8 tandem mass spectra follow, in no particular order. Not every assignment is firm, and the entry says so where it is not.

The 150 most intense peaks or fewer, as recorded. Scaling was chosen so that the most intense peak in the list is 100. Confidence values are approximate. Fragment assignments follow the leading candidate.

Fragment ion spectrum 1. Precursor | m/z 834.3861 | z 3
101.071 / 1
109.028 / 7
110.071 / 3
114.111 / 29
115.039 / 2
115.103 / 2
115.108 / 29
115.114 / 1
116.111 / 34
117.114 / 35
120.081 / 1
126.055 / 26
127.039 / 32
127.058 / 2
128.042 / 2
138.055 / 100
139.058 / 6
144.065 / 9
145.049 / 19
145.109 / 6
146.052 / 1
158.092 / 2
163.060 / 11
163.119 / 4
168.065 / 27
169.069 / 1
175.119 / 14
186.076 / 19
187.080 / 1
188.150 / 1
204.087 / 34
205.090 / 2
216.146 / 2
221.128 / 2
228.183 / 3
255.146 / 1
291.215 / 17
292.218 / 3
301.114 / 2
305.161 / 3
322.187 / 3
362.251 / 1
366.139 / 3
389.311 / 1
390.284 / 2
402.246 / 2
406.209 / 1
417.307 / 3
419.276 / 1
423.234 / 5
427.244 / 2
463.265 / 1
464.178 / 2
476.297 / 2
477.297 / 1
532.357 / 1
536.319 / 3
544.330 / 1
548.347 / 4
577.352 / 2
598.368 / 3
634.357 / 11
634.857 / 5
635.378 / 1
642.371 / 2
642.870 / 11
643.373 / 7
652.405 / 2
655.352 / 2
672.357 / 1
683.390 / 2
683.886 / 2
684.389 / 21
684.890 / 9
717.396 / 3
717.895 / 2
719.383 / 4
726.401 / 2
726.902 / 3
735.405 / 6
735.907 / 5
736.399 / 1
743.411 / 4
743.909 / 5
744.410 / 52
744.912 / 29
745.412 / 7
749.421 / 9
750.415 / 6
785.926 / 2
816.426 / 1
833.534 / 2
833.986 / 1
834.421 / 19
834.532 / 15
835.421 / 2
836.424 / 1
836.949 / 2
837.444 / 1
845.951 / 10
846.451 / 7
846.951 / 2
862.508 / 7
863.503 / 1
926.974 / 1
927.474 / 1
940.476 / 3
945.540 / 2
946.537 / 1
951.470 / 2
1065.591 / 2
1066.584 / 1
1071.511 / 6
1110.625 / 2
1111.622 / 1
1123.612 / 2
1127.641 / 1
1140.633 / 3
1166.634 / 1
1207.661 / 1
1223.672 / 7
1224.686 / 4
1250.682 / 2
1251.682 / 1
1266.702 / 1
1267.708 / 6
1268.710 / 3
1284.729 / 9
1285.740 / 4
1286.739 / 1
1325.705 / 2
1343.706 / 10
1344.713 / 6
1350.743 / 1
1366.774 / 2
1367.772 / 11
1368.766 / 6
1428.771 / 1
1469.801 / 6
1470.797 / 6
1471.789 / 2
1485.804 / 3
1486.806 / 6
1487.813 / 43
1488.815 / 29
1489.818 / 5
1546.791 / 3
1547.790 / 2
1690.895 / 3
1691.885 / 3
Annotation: 138.055 HexNAc fragment; 744.410 Y1++; 1487.813 Y1; 117.114 reporter; 116.111 reporter; 204.087 HexNAc; 114.111 reporter; 1488.815 Y1 isotope; 115.108 reporter; 744.912 Y1++ isotope; 168.065 HexNAc-2H2O; 186.076 HexNAc-H2O; 175.119 y1; 642.870 Y0++; 845.951 Y2++; 749.421 b4; 1284.729 Y0; 144.065 HexNAc fragment; 643.373 Y0++ isotope; 862.508 b5; 745.412 Y1++ 2nd isotope; 846.451 Y2++ isotope; 145.109 tag ion; 139.058 HexNAc fragment isotope; 423.234 y3; 1489.818 Y1 2nd isotope; 1285.740 Y0 isotope; 719.383 y6-H2O; 548.347 b2; 1690.895 Y2; 417.307 b1; 322.187 y2; 536.319 y4; 366.139 HexHexNAc; 1691.885 Y2 isotope; 305.161 y2-NH3; 945.540 b6-H2O; 205.090 HexNAc isotope; 1110.625 b7; 846.951 Y2++ 2nd isotope; 158.092 y1-NH3; 115.103 reporter; 169.069 HexNAc-2H2O isotope; 389.311 a1; 1111.622 b7 isotope; 926.974 Y3++; 115.114 reporter; 406.209 y3-NH3; 120.081 imm. F; 635.378 b3; 187.080 HexNAc-H2O isotope; 1286.739 Y0 2nd isotope; 927.474 Y3++ isotope; 946.537 b6-H2O isotope
Candidates, best first:
  (itraq4)-K(itraq4)MSN(HexNAc2Hex5)ITFR	probable, 90%
Modifications: an iTRAQ 4-plex tag on the N-terminus, an iTRAQ 4-plex tag on K1 and an N-glycan of composition HexNAc2Hex5 on N4
Backbone bonds with an ion: 7 of 7
Organism: Mus musculus
Order not fixed by the main ion series: none

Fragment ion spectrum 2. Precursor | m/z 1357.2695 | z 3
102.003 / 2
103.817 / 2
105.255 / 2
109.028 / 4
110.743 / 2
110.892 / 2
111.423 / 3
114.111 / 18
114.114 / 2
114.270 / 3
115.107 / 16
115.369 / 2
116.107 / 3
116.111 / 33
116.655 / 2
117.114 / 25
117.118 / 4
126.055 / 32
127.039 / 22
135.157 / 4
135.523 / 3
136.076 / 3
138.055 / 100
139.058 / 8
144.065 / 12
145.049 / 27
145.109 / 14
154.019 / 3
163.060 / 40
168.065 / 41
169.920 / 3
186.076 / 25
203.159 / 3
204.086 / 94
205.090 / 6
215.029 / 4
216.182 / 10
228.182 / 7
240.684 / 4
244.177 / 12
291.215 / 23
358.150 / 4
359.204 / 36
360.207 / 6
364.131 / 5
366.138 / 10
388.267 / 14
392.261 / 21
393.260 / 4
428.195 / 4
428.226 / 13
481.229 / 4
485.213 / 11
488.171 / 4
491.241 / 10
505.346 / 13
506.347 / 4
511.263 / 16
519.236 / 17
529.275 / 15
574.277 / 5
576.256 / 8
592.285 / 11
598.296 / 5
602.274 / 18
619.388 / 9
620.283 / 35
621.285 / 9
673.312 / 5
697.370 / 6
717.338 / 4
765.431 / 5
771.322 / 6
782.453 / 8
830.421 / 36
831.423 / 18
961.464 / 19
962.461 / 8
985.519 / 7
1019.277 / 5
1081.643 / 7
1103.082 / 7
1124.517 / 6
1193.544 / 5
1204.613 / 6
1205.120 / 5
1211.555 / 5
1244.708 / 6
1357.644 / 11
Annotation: 138.055 HexNAc fragment; 204.086 HexNAc; 168.065 HexNAc-2H2O; 830.421 b6; 359.204 b2; 620.283 b4; 116.111 reporter; 117.114 reporter; 186.076 HexNAc-H2O; 291.215 y1; 392.261 y2; 961.464 b7; 114.111 reporter; 831.423 b6 isotope; 602.274 b4-H2O; 519.236 b3; 115.107 reporter; 145.109 tag ion; 505.346 y3; 144.065 HexNAc fragment; 244.177 b1; 592.285 a4; 216.182 a1; 491.241 a3; 366.138 HexHexNAc; 619.388 y4; 621.285 b4 isotope; 139.058 HexNAc fragment isotope; 962.461 b7 isotope; 782.453 y5; 1103.082 Y0++; 1081.643 y8; 360.207 b2 isotope; 1204.613 Y1++; 205.090 HexNAc isotope; 1124.517 b8; 1244.708 y9; 1211.555 b9; 765.431 y5-NH3; 1193.544 b9-H2O; 1205.120 Y1++ isotope; 717.338 b5; 506.347 y3 isotope; 117.118 reporter; 136.076 imm. Y; 116.107 reporter; 114.114 reporter
Candidates, best first:
  (itraq4)-VDC(cam)TPLMYSLVYN(HexNAc2Hex9)LTK(itraq4)	probable, 90%
Modifications: an iTRAQ 4-plex tag on the N-terminus, carbamidomethylation on C3, an N-glycan of composition HexNAc2Hex9 on N13 and an iTRAQ 4-plex tag on K16
Backbone bonds with an ion: 14 of 15
Organism: Mus musculus
Order not fixed by the main ion series: L10-V11

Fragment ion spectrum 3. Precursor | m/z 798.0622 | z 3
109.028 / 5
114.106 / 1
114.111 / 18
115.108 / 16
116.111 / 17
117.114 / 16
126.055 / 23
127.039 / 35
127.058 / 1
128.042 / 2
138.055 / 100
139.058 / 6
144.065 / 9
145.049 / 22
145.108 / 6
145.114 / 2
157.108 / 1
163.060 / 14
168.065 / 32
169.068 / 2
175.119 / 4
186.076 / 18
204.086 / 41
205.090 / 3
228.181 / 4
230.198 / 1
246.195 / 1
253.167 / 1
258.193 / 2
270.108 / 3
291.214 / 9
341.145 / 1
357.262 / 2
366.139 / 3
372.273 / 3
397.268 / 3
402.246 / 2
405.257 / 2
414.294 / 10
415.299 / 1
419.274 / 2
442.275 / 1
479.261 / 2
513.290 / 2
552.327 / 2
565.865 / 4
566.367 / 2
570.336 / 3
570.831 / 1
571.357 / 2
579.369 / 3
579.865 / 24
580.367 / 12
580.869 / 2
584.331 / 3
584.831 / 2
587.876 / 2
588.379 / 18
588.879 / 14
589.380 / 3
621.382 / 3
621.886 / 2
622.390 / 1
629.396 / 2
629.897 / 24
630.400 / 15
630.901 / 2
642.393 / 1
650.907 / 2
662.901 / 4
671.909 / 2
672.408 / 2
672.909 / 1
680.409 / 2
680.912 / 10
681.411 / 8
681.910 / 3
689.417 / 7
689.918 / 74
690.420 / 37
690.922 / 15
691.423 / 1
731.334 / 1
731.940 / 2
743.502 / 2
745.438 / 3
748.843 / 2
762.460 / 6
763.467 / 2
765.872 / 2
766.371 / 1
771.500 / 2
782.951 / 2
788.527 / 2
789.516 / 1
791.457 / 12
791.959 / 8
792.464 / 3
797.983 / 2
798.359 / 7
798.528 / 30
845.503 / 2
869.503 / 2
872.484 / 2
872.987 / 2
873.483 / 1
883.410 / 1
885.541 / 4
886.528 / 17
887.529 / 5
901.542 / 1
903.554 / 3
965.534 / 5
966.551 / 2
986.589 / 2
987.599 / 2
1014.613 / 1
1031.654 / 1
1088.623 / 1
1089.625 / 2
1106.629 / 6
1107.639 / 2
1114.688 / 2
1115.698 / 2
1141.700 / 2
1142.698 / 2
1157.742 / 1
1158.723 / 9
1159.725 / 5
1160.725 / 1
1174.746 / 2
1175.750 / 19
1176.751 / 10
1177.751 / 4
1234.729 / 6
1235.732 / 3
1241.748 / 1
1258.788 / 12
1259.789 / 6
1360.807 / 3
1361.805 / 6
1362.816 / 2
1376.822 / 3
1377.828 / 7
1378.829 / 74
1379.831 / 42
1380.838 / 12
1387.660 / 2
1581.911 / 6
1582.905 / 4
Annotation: 138.055 HexNAc fragment; 689.918 Y1++; 1378.829 Y1; 1379.831 Y1 isotope; 204.086 HexNAc; 690.420 Y1++ isotope; 168.065 HexNAc-2H2O; 1175.750 Y0; 186.076 HexNAc-H2O; 588.379 Y0++; 114.111 reporter; 116.111 reporter; 115.108 reporter; 117.114 reporter; 690.922 Y1++ 2nd isotope; 588.879 Y0++ isotope; 1380.838 Y1 2nd isotope; 791.457 Y2++; 1176.751 Y0 isotope; 414.294 b2; 144.065 HexNAc fragment; 291.214 y1; 791.959 Y2++ isotope; 1581.911 Y2; 139.058 HexNAc fragment isotope; 145.108 tag ion; 762.460 y5; 1582.905 Y2 isotope; 885.541 b6; 1177.751 Y0 2nd isotope; 366.139 HexHexNAc; 589.380 Y0++ 2nd isotope; 792.464 Y2++ 2nd isotope; 205.090 HexNAc isotope; 397.268 b2-NH3; 745.438 y5-NH3; 771.500 b5; 258.193 b1; 763.467 y5 isotope; 743.502 a5; 169.068 HexNAc-2H2O isotope; 872.484 Y3++; 552.327 y3; 405.257 y2; 872.987 Y3++ isotope; 691.423 Y1++ 3rd isotope; 873.483 Y3++ 2nd isotope; 230.198 a1; 114.106 reporter; 901.542 y6-NH3; 415.299 b2 isotope
Candidates, best first:
  (itraq4)-LRPLFN(HexNAc2Hex5)K(itraq4)	probable, 90%
Modifications: an iTRAQ 4-plex tag on the N-terminus, an N-glycan of composition HexNAc2Hex5 on N6 and an iTRAQ 4-plex tag on K7
Backbone bonds with an ion: 5 of 6
Organism: Mus musculus
Order not fixed by the main ion series: P3-L4

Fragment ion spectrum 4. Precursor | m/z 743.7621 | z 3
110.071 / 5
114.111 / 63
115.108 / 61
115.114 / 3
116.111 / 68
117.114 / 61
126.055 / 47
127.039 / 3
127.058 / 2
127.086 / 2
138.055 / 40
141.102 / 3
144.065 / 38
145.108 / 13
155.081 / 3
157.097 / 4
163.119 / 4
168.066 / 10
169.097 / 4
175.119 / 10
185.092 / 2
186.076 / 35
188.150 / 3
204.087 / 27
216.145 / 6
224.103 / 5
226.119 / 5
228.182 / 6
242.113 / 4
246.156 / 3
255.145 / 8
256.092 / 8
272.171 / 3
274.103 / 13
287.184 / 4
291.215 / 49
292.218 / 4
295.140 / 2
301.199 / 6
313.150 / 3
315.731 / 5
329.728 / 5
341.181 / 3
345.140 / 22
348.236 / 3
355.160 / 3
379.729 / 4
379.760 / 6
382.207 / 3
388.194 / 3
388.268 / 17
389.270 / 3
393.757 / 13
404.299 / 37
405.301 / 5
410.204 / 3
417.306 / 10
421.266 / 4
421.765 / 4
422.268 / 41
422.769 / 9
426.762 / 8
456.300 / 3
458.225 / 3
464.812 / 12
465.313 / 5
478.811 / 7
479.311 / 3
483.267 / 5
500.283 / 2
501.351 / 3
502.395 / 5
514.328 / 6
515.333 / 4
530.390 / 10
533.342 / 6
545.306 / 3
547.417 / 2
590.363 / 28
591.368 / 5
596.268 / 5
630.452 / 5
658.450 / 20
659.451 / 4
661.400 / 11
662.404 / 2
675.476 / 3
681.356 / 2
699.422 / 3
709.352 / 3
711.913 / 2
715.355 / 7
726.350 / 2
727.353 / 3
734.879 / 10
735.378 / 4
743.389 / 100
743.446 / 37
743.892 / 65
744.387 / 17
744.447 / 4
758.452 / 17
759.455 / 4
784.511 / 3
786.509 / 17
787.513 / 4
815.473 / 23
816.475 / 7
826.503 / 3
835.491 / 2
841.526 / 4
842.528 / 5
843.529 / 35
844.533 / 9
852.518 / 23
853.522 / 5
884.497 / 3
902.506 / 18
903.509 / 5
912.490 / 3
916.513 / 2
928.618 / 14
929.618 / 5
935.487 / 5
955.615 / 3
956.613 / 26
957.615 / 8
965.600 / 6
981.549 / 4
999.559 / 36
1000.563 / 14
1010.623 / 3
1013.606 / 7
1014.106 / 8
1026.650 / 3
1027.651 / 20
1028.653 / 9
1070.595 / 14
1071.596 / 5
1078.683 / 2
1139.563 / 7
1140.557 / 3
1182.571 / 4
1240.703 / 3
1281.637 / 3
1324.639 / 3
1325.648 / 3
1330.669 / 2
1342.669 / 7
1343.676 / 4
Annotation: 116.111 reporter; 114.111 reporter; 117.114 reporter; 115.108 reporter; 291.215 y1; 422.268 b5++; 138.055 HexNAc fragment; 144.065 HexNAc fragment; 404.299 y2; 999.559 y9; 843.529 b5; 186.076 HexNAc-H2O; 590.363 y4; 204.087 HexNAc; 956.613 b6; 815.473 y7; 658.450 b3; 1027.651 b7; 902.506 y8; 758.452 y6; 786.509 b4; 1000.563 y9 isotope; 928.618 a6; 1070.595 y10; 145.108 tag ion; 393.757 b4++; 661.400 y5; 530.390 b2; 417.306 b1; 168.066 HexNAc-2H2O; 844.533 b5 isotope; 422.769 b5++ isotope; 1028.653 b7 isotope; 1014.106 Y0++ isotope; 957.615 b6 isotope; 478.811 b6++; 1013.606 Y0++; 816.475 y7 isotope; 533.342 y3; 514.328 b7++; 1071.596 y10 isotope; 903.509 y8 isotope; 929.618 a6 isotope; 224.103 PSG-H2O internal; 226.119 GPA internal; 591.368 y4 isotope; 329.728 b3++; 405.301 y2 isotope; 502.395 a2; 630.452 a3; 981.549 y9-H2O; 169.097 AP internal; 759.455 y6 isotope; 515.333 y3-H2O; 379.729 y6++; 242.113 PSG internal; 787.513 b4 isotope; 659.451 b3 isotope; 292.218 y1 isotope; 157.097 PS-CO internal; 355.160 PAGE internal; 313.150 APSG internal; 410.204 PSGPA internal; 141.102 AP-CO internal; 1010.623 b7-NH3; 884.497 y8-H2O; 115.114 reporter; 1240.703 y12; 826.503 b5-NH3; 155.081 GP internal; 479.311 b6++ isotope; 185.092 PS internal; 127.086 GP-CO internal; 662.404 y5 isotope
Candidates, best first:
  (itraq4)-K(itraq4)LQQGIAPS(O-HexNAc1)GPAGELK(itraq4)	probable, 90%
Modifications: an iTRAQ 4-plex tag on the N-terminus, an iTRAQ 4-plex tag on K1, O-linked sugar of composition HexNAc1 on S9 and an iTRAQ 4-plex tag on K16
Backbone bonds with an ion: 15 of 15
Organism: Mus musculus
Order not fixed by the main ion series: none

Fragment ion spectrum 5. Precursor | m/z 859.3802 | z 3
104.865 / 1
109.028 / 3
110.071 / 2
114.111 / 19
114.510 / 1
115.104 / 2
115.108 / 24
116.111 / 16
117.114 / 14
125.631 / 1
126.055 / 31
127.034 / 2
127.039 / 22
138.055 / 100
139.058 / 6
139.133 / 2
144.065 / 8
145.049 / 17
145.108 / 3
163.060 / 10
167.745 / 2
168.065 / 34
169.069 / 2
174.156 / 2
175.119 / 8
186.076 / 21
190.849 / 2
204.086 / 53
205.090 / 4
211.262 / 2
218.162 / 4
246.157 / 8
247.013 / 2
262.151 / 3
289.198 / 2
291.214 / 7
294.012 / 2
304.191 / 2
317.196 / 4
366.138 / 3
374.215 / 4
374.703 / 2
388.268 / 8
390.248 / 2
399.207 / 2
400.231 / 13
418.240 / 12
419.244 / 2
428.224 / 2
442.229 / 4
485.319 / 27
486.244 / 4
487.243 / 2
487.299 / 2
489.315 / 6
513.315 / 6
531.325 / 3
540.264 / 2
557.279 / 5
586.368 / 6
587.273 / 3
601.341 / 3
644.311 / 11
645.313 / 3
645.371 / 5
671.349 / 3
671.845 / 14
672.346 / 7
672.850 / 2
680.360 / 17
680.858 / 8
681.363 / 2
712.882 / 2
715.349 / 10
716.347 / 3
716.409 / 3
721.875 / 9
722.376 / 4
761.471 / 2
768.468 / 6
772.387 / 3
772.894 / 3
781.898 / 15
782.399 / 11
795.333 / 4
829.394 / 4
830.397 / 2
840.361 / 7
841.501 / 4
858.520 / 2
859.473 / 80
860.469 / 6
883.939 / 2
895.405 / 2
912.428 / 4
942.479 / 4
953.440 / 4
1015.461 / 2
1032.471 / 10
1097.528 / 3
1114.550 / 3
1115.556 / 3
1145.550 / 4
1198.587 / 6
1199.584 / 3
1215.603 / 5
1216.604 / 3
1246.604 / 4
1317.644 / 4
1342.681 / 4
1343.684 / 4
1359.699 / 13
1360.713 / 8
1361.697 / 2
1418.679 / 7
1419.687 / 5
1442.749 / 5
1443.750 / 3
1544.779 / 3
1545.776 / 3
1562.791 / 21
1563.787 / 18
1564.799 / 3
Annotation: 138.055 HexNAc fragment; 204.086 HexNAc; 168.065 HexNAc-2H2O; 115.108 reporter; 1562.791 Y1; 186.076 HexNAc-H2O; 114.111 reporter; 1563.787 Y1 isotope; 680.360 Y0++; 116.111 reporter; 781.898 Y1++; 117.114 reporter; 400.231 b3-H2O; 1359.699 Y0; 418.240 b3; 782.399 Y1++ isotope; 644.311 y6; 715.349 y7; 144.065 HexNAc fragment; 1360.713 Y0 isotope; 246.157 b1; 175.119 y1; 680.858 Y0++ isotope; 139.058 HexNAc fragment isotope; 513.315 b4-H2O; 645.371 b5; 557.279 y5; 829.394 y8; 317.196 b2; 218.162 a1; 486.244 y4; 205.090 HexNAc isotope; 942.479 y9; 145.108 tag ion; 716.409 b6; 1097.528 y11-NH3; 531.325 b4; 716.347 y7 isotope; 1564.799 Y1 2nd isotope; 366.138 HexHexNAc; 645.313 y6 isotope; 262.151 y2; 1114.550 y11; 1115.556 y11 isotope; 419.244 b3 isotope; 830.397 y8 isotope; 390.248 a3; 681.363 Y0++ 2nd isotope; 169.069 HexNAc-2H2O isotope; 399.207 y3; 110.071 imm. H; 487.243 y4 isotope; 289.198 a2; 115.104 reporter
Candidates, best first:
  (itraq4)-TATIN(HexNAc2Hex5)ASASHSR	probable, 90%
Modifications: an iTRAQ 4-plex tag on the N-terminus and an N-glycan of composition HexNAc2Hex5 on N5
Backbone bonds with an ion: 11 of 11
Organism: Mus musculus
Order not fixed by the main ion series: none

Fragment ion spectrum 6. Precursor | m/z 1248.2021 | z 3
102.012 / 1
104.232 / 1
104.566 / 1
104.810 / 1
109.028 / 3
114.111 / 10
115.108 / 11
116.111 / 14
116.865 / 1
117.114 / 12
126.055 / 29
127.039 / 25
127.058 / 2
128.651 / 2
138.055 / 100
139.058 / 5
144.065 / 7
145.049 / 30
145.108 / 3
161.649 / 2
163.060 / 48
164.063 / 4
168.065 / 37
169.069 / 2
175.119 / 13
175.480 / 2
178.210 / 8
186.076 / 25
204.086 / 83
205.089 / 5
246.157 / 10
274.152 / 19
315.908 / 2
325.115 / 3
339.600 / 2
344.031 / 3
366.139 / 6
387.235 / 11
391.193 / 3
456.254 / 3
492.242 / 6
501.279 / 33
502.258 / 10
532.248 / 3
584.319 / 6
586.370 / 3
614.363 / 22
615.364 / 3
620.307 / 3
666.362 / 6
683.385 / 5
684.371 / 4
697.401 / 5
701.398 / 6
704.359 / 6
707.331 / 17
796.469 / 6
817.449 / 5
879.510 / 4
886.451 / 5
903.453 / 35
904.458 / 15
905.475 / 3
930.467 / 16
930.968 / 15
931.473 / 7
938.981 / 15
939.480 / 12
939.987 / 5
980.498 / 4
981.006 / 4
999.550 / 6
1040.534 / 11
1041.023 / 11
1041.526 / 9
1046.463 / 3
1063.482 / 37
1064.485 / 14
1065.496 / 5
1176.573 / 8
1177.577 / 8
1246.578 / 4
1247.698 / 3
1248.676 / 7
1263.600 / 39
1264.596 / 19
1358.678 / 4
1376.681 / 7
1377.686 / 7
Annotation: nothing assigned
Candidates, best first: unknown

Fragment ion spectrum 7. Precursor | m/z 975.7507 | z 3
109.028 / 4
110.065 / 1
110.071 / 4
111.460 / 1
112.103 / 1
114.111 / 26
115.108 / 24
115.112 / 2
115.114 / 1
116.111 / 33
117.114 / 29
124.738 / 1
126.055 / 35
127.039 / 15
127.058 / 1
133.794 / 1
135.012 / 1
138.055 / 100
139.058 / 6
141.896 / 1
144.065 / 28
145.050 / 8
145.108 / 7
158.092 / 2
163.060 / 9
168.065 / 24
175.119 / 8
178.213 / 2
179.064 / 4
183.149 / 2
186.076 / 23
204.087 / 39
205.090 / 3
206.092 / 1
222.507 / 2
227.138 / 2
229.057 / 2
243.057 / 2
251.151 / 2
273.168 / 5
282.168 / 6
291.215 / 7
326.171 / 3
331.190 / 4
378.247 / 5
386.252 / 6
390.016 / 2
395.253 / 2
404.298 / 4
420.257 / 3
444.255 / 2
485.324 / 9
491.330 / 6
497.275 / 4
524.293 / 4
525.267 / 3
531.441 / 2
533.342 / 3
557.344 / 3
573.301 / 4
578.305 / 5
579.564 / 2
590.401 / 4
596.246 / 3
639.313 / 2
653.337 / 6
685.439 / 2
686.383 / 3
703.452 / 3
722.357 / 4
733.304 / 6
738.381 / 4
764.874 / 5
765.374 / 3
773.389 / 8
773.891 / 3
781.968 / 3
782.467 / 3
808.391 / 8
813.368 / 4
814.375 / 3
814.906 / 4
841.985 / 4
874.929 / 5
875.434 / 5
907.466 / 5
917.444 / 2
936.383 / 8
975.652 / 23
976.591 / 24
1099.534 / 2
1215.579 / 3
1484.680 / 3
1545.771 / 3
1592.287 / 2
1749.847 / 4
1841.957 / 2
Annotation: 138.055 HexNAc fragment; 204.087 HexNAc; 116.111 reporter; 117.114 reporter; 144.065 HexNAc fragment; 114.111 reporter; 168.065 HexNAc-2H2O; 115.108 reporter; 186.076 HexNAc-H2O; 773.389 Y0++; 808.391 y6; 175.119 y1; 145.108 tag ion; 139.058 HexNAc fragment isotope; 874.929 Y1++; 875.434 Y1++ isotope; 578.305 y4; 907.466 y7; 110.071 imm. H; 813.368 Y5+++; 331.190 b1; 497.275 a3; 738.381 b5; 773.891 Y0++ isotope; 205.090 HexNAc isotope; 525.267 b3; 1215.579 y10; 1545.771 Y0; 639.313 b4; 158.092 y1-NH3; 115.112 reporter; 115.114 reporter
Candidates, best first:
  (itraq4)-WGHN(HexNAc2Hex6)VTEFQQR selected as M+1	probable, 90%
Modifications: an iTRAQ 4-plex tag on the N-terminus and an N-glycan of composition HexNAc2Hex6 on N4
Backbone bonds with an ion: 6 of 10
Organism: Mus musculus
Order not fixed by the main ion series: G2-H3, T6-E7, F8-Q10

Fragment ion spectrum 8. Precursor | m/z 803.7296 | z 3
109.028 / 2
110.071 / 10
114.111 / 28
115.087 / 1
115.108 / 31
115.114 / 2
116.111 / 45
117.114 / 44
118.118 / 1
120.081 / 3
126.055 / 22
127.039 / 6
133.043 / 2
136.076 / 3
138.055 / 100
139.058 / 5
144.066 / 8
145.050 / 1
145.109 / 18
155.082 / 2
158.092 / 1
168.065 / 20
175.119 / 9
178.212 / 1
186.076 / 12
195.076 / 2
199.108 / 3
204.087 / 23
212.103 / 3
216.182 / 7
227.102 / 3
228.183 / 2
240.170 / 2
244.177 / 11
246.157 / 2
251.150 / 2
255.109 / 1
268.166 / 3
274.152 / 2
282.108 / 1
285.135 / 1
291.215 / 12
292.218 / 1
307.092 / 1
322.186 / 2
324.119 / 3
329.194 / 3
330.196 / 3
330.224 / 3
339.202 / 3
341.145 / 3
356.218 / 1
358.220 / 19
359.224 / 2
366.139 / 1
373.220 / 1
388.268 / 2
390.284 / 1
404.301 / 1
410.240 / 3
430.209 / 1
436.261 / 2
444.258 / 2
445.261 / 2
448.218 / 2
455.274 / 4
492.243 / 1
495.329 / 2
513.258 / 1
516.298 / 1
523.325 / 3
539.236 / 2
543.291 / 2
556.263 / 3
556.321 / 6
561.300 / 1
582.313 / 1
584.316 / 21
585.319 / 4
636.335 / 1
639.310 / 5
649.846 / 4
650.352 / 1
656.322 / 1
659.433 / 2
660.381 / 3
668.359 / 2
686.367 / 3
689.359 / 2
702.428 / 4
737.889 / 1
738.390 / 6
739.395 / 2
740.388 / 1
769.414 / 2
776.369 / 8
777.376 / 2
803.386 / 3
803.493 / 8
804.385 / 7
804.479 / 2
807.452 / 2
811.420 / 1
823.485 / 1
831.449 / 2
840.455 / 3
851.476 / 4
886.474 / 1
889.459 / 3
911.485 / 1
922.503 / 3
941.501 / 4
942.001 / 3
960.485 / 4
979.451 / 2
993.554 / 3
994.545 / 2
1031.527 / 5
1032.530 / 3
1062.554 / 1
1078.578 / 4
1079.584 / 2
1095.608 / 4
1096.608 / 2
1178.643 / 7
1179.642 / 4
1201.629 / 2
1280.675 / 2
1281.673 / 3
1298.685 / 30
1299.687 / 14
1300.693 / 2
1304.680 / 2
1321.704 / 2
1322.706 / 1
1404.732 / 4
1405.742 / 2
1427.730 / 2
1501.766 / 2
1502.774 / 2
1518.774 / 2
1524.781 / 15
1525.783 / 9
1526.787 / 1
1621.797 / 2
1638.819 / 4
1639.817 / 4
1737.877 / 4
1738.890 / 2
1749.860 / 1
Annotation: nothing assigned
Candidates, best first: not identified

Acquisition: The sample comes from Mus musculus. The sample: material: sperm; itraq mix: Cmtm4 knockout and wild type. Digested with trypsin. Instrument = Q Exactive.